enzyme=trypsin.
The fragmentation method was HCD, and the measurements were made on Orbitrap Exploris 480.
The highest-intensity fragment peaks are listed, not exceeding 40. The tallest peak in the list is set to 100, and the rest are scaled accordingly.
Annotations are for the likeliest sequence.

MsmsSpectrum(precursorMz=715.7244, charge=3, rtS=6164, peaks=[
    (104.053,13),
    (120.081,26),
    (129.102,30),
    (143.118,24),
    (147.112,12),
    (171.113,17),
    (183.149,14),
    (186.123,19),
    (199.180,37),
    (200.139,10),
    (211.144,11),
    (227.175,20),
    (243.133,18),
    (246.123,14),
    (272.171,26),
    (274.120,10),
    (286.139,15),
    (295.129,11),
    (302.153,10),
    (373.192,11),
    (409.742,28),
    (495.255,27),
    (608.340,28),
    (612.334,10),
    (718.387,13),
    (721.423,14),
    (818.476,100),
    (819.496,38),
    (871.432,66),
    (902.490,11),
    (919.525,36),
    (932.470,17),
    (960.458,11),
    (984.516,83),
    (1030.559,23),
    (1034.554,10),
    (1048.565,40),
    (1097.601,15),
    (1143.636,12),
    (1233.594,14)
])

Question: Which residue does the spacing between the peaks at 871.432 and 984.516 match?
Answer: The gap amounts to 113.084; the matching residue is leucine or isoleucine (L/I) at residue mass 113.084.

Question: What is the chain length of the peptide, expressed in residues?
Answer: Residue count: 20.

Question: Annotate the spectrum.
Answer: imm. M (104.053); imm. F (120.081); y1-H2O (129.102); a2 (143.118); y1 (147.112); b2 (171.113); internal PI-CO (183.149); internal II-CO (199.180); internal AK (200.139); internal PI (211.144); internal II (227.175); internal EI (243.133); b3 (302.153); b4 (373.192); y7²⁺ (409.742); y4 (495.255); y5 (608.340); y6 (721.423); y7 (818.476); b9 (871.432); y8-NH3 (902.490); y8 (919.525); b10 (984.516); y9-H2O (1030.559); y9 (1048.565); b11 (1097.601); y10-H2O (1143.636)

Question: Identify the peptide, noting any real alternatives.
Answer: GLMAKPSGEIIETPIISNFK (almost certain)

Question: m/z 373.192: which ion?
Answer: At m/z 373.192: b4, corresponding to the first 4 residues (GLMA), charge 1+.

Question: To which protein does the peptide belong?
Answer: DNA-directed RNA polymerase subunit beta' (rpoC, Q1MIE8, Rhizobium johnstonii), residues 742 to 761 (not unique: other genes encoding it, 1).